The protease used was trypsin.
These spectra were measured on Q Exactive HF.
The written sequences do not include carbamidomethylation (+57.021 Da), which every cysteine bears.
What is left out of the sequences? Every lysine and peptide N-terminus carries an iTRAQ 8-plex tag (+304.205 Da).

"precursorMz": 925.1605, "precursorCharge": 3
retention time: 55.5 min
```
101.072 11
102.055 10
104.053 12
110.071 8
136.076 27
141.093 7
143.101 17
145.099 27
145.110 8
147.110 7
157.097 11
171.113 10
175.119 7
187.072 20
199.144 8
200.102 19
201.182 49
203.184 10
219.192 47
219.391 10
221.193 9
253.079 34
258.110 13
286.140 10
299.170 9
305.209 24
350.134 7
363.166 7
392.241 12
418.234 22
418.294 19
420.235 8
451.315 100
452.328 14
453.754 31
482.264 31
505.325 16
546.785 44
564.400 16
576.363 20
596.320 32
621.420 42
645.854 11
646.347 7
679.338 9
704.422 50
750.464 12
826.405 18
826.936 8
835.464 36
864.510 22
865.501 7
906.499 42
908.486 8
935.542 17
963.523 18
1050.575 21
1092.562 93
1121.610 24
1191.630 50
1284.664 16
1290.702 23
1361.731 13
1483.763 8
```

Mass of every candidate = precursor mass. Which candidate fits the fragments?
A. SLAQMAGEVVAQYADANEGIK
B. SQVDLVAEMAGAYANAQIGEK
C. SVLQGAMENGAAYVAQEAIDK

SLAQMAGEVVAQYADANEGIK, choice A.

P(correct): 99%
Matched peaks:
451.32: y1
564.40: y2
621.42: y3
750.46: y4
864.51: y5
935.54: y6
1050.58: y7
1121.61: y8
1284.66: y9
1483.76: y11
392.24: b1
505.33: b2
576.36: b3
704.42: b4
835.46: b5
906.50: b6
963.52: b7
1092.56: b8
1191.63: b9
1290.70: b10
1361.73: b11
171.11: internal VA
187.07: internal GE
199.14: internal VV
200.10: internal AQ
258.11: internal AGE
286.14: internal GEV
299.17: internal VAQ
350.13: internal YAD
363.17: internal AQY
101.07: Q immonium
102.06: E immonium
104.05: M immonium
136.08: Y immonium
305.21: intact tag